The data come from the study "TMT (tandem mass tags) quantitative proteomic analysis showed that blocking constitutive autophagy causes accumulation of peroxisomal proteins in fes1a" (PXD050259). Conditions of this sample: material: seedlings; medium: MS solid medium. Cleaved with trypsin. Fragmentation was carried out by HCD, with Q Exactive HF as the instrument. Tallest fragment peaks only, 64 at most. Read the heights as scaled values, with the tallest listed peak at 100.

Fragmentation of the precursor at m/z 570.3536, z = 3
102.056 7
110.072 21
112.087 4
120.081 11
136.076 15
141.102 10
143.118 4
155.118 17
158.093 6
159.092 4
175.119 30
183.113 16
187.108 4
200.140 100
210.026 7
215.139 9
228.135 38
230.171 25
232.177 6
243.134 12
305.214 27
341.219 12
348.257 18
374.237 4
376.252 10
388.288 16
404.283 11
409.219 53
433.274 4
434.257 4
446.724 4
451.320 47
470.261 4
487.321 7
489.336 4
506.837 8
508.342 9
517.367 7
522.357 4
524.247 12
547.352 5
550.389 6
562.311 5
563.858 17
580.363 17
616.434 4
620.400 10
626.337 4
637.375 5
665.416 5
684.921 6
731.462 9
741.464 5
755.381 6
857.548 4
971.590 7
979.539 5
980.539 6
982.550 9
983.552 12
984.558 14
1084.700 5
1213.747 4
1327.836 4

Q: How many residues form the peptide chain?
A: The peptide has 9 residues.

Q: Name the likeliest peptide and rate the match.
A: NILEINK[TMTpro]EK[TMTpro]
Confidence: high, 99%

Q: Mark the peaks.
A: 200.140 a2; 451.320 y1; 228.135 b2; 305.214 whole tag; 563.858 y4²⁺; 580.363 y2; 341.219 b3; 620.400 y5²⁺; 506.837 y3²⁺; 102.056 imm E; 684.921 y6²⁺; 741.464 y7²⁺; 470.261 b4